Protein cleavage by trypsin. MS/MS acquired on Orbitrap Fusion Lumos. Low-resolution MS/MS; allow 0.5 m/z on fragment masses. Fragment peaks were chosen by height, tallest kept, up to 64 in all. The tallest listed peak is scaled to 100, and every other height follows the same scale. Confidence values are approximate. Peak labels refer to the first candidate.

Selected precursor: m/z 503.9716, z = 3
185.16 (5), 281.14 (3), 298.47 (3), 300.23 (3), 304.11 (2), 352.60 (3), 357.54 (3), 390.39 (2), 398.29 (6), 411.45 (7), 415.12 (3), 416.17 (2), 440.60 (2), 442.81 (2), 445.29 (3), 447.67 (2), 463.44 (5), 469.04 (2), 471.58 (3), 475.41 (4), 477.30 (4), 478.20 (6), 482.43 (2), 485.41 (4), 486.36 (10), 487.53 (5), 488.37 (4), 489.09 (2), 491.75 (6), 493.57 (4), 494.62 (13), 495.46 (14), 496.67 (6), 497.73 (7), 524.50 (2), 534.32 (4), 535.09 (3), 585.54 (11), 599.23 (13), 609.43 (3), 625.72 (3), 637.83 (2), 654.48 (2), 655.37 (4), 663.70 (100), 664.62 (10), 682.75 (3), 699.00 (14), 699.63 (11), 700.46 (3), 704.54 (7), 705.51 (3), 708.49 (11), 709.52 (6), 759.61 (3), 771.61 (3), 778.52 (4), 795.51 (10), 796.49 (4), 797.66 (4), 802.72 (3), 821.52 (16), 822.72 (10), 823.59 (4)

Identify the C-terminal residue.
Arginine (R).

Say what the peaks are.
y5 = 585.54 | y11 2+ = 599.23 | y12 2+ +E = 663.70 | y13 2+ +A = 699.00 | b2 +LA = 185.16 | b7-H2O = 708.49 | b7-H2O isotope = 709.52

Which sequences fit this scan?
LAEELGIAKPLLSR (confidence 0.99)

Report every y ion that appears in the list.
y5, y11, y12 and y13.

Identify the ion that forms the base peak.
Identity of m/z 663.70: y12 2+ - the last 12 residues (EELGIAKPLLSR), charge 2+.